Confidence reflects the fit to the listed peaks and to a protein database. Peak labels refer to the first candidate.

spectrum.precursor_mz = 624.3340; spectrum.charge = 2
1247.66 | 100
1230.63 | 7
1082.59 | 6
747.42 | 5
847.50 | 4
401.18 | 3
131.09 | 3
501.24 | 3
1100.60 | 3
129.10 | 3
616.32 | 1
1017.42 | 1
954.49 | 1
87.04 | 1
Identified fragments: 847.50 = y6 | 401.18 = b3 | 954.49 = b7 | 1082.59 = b8 | 1247.66 = p
Assignment: REDHLFRKF, 0.90
Modified residues: none; Formula: C57H86N18O14; Precursor mass error: -2.9 ppm; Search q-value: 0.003; Protein: HLA class II histocompatibility antigen, DR alpha chain (HLA-DRA, P01903); Residues: 165-173; Taxon: Homo sapiens; Order taken from the database: R1-D3, H4-R7

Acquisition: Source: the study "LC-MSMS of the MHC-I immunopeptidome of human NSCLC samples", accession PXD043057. Organism of origin: Homo sapiens. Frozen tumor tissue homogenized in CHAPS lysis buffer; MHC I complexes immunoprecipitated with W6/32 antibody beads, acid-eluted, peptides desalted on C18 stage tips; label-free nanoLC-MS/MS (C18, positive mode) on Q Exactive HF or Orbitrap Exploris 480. Note that the peptides were measured with no protease digestion.